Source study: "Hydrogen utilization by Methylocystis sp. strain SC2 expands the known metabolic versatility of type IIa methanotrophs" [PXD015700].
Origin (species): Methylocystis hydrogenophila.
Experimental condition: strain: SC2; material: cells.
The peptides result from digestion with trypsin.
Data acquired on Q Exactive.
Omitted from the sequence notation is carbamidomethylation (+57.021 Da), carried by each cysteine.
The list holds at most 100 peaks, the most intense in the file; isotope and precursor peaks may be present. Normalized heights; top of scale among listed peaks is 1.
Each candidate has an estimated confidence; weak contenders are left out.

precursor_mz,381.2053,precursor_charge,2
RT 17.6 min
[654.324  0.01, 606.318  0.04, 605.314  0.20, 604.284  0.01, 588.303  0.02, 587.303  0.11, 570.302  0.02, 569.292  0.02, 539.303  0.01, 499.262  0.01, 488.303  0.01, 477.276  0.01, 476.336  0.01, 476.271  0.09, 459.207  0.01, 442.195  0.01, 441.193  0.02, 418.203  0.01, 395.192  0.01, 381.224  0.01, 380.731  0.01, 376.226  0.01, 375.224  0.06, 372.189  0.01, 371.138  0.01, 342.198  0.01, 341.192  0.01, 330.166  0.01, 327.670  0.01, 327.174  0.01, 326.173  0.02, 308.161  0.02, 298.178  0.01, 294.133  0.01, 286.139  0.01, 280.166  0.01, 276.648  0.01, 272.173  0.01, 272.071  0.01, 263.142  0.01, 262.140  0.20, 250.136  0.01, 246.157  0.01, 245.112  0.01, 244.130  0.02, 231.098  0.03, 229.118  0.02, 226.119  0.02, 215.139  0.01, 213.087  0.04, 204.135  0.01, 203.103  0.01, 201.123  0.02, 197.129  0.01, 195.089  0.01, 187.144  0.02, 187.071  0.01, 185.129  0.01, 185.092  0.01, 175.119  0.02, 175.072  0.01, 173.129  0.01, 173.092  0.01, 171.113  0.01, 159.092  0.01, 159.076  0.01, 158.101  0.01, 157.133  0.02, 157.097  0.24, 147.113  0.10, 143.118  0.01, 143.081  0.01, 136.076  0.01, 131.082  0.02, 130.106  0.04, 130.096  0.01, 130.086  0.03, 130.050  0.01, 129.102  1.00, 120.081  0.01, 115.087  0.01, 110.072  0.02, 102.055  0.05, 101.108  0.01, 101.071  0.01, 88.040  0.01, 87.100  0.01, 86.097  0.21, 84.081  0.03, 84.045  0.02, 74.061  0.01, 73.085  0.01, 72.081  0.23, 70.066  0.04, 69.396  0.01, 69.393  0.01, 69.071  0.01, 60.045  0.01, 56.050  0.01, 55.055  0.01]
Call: GVETIDK (0.99)
Modifications: none
Mass error: -0.8 ppm
Backbone bonds with an ion: 5 of 6
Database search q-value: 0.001
Neutral mass: 760.396 Da
Order not fixed by the main ion series: G1-V2
Identified fragments: 147.11 y1; 262.14 y2; 375.22 y3; 476.27 y4; 605.31 y5; 157.10 b2; 286.14 b3; 130.09 y1-17; 244.13 y2-18; 245.11 y2-17; 587.30 y5-18; 129.10 a2; 187.14 internal-TI-28; 197.13 internal-TI-18; 201.12 internal-VE-28; 203.10 internal-ET-28; 213.09 internal-ET-18; 215.14 internal-TI; 229.12 internal-VE; 231.10 internal-ET; 330.17 internal-VET; 459.21 internal-ETID; 72.08 Imm-V; 74.06 Imm-T; 84.05 Imm-E-18; 84.08 Imm-K-17; 86.10 Imm-L/I; 88.04 Imm-D; 101.11 Imm-K; 102.06 Imm-E; 73.09 Imm-V iso1; 87.10 Imm-L/I iso1; 158.10 b2 iso1; 263.14 y2 iso1; 376.23 y3 iso1; 477.28 y4 iso1; 588.30 y5-18 iso1; 606.32 y5 iso1